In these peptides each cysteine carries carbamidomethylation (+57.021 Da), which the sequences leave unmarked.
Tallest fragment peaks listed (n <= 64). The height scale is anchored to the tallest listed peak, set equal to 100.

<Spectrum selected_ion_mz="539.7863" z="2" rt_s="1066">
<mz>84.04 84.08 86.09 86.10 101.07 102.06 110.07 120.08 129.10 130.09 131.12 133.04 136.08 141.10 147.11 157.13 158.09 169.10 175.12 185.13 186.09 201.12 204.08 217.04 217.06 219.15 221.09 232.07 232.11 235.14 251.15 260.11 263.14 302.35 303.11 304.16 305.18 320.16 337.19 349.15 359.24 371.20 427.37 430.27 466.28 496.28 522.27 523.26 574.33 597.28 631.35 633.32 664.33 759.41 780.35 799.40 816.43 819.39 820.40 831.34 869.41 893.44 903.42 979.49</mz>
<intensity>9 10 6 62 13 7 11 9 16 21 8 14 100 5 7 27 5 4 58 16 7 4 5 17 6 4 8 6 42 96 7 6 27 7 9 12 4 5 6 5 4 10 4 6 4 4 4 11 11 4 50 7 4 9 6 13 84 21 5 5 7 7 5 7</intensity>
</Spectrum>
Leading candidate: VYGQGGSAAIR (confident)
Mods: none; Monoisotopic mass: 1077.5567 Da; Error: +1.2 ppm; Matched intensity: 65%; Protein's organism: Giardia duodenalis; Order taken from the database: G6-S7, A9-I10
Fragment assignments: 84.04 immonium Q-NH3; 86.10 immonium L/I; 101.07 immonium Q; 136.08 immonium Y; 157.13 AI-CO internal; 158.09 y1-NH3+; 175.12 y1+; 185.13 AI internal; 186.09 GQ internal; 221.09 YG internal; 235.14 a2+; 263.14 b2+; 320.16 b3+; 349.15 YGQ internal; 359.24 y3+; 371.20 y8-H2O++; 430.27 y4+; 574.33 y6+; 631.35 y7+; 759.41 y8+; 799.40 y9-NH3+; 816.43 y9+; 979.49 y10+

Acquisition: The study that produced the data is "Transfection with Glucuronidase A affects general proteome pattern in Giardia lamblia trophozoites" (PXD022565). Sample organism: Giardia duodenalis assemblage B. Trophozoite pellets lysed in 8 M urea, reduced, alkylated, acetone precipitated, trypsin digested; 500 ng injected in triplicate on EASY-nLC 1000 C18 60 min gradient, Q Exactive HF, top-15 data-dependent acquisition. Experimental condition: strain: WBC6; material: trophozoites; genotype: wild type (untransfected); medium: modified TYI-S-33. Protein cleavage by trypsin. Spectra from Q Exactive HF, fragmentation method HCD.